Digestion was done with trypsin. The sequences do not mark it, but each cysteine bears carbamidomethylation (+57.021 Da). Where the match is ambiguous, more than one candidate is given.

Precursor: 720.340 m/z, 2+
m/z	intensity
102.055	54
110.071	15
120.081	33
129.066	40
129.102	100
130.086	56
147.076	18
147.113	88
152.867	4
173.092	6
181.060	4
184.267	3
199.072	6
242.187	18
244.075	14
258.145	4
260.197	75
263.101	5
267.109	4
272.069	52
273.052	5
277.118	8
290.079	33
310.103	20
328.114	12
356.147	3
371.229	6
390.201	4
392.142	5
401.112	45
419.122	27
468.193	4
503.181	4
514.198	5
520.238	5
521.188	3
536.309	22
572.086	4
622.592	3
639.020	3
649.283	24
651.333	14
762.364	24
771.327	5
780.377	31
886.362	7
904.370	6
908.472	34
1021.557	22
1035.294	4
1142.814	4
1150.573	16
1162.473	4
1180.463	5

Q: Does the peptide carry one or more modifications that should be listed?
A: None to report.

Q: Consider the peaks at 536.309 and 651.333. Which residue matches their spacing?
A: Spacing 115.024 -> aspartate (D), residue mass 115.027.

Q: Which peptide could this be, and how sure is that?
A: ECEIKEDFELK
Conf.: almost certain, 99%

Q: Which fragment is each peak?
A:
y1 147.113
y2 260.197
y4 536.309
y5 651.333
y6 780.377
y7 908.472
y8 1021.557
b2 290.079
b3 419.122
b7 904.370
y1-H2O 129.102
y1-NH3 130.086
y2-H2O 242.187
y3-H2O 371.229
y6-H2O 762.364
b2-H2O 272.069
b3-H2O 401.112
b4-H2O 514.198
b6-H2O 771.327
b7-H2O 886.362
b9-H2O 1162.473
a1 102.055
int. KE 258.145
int. DF 263.101
int. FE 277.118
int. FEL 390.201
int. EDF 392.142
int. KEDF 520.238
int. EDFE 521.188
imm F 120.081

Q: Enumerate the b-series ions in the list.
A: b2, b3 and b7.